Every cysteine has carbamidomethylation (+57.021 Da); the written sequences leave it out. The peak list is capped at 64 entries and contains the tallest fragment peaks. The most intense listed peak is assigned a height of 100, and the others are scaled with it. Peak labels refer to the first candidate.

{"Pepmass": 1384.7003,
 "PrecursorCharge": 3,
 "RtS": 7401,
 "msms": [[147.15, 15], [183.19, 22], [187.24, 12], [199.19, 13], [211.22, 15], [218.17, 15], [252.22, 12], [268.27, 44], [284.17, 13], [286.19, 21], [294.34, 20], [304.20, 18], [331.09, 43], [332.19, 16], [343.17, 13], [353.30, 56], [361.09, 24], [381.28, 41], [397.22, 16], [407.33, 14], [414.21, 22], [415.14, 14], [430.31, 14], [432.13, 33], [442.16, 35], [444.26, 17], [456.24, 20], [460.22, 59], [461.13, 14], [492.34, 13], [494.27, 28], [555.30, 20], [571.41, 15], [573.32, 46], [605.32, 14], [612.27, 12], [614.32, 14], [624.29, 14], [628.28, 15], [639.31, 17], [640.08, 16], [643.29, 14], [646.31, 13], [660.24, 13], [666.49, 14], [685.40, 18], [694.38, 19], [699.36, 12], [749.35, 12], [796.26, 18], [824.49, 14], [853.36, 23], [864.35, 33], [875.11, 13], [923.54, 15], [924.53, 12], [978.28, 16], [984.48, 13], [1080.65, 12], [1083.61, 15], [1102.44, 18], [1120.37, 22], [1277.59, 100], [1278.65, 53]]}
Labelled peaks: 147.15 (y1), 294.34 (y2), 407.33 (y3), 666.49 (y6), 864.35 (y8), 978.28 (y9), 1277.59 (y12), 304.20 (b2), 361.09 (b3), 460.22 (b4), 573.32 (b5), 660.24 (b6), 1120.37 (b10), 749.35 (y7-H2O), 343.17 (b3-H2O), 442.16 (b4-H2O), 555.30 (b5-H2O), 1102.44 (b10-H2O), 461.13 (b4+i), 1278.65 (y12+i)
Rank 1: [Acetyl]-TCGVLSEDDTFGTITIAEPIGIICGIVPTTNPTSTAIFK 0.40

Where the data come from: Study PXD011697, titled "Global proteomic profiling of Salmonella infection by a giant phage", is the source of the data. Sample organism: Salmonella phage SPN3US. Experimental condition: material: cells; medium: M9CA medium with glucose. The sample was digested using trypsin. These spectra were measured on Orbitrap Fusion Lumos. Fragment tolerance: 0.5 m/z.